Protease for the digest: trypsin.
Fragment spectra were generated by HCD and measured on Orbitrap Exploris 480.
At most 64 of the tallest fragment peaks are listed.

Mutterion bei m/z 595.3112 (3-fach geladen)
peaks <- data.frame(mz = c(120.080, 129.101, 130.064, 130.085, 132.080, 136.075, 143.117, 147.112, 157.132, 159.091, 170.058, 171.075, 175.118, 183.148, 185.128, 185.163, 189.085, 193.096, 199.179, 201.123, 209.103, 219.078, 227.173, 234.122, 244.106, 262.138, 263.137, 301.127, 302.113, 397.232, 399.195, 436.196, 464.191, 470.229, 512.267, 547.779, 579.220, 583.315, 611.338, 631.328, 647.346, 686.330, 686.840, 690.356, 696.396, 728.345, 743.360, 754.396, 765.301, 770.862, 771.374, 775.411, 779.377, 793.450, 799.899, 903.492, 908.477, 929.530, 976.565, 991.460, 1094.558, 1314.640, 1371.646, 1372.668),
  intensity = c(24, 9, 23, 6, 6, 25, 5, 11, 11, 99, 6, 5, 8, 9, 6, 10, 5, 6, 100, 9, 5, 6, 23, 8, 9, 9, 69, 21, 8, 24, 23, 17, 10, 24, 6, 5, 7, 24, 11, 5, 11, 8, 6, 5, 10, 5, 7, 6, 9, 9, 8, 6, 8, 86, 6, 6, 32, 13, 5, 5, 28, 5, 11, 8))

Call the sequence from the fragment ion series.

In neutral form, the 3+ precursor at m/z 595.3112 has a mass of 1782.912 Da.

Take water plus a proton (19.018) as the start and read the y series from the C-terminus:
y1 147.112: +128.094 = K
y2 262.138: +115.026 = D
y3 399.195: +137.057 = H
y4 470.229: +71.034 = A
y5 583.315: +113.086 = L/I
y6 696.396: +113.081 = L/I
y7 793.450: +97.054 = P
y8 908.477: +115.027 = D
y9 1094.558: +186.081 = W
y11 1314.640: +220.082 = tentatively G + Y, order unknown
y12 1371.646: +57.006 = G
From: last y ion; to: whole peptide (MH+); difference: 412.27 = a gap, left open

Here is the b series, read from the N-terminus and starting from a proton (1.007):
b2 227.173: +226.166 = possibly L/I + L/I
b ion 690.356: +463.183 = a gap, left open
b ion 991.460: +301.104 = tentatively D + W, order unknown

Across the two ladders, b 227.173 to the complement of y 1371.646: 186.11 = W

These steps get as far as {226.166}WG{220.082}WDPLLAHDK, leaving the gaps open. Mass does not tell L from I, so L stands for either.

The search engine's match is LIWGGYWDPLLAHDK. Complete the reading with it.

The gap of 226.166 is LI, calculated 226.168.
The gap of 220.082 is GY, calculated 220.085.
The peptide's calculated mass is 1782.909 Da.

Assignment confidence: 0.99
Matched peaks: 147.112 (y1); 262.138 (y2); 399.195 (y3); 470.229 (y4); 583.315 (y5); 696.396 (y6); 793.450 (y7); 397.232 (y7++); 908.477 (y8); 1094.558 (y9); 547.779 (y9++); 1314.640 (y11); 1371.646 (y12); 686.330 (y12++); 779.377 (y13++); 227.173 (b2); 690.356 (b6); 991.460 (b8); 129.101 (y1-H2O); 130.085 (y1-NH3); 770.862 (y13-NH3++); 199.179 (a2); 157.132 (int(LA-CO)); 185.128 (int(LA)); 209.103 (int(AH)); 244.106 (int(WG)); 301.127 (int(WGG)); 302.113 (int(WD)); 464.191 (int(WGGY)); 647.346 (int(PLLAHD)); 136.075 (imm Y); 159.091 (imm W)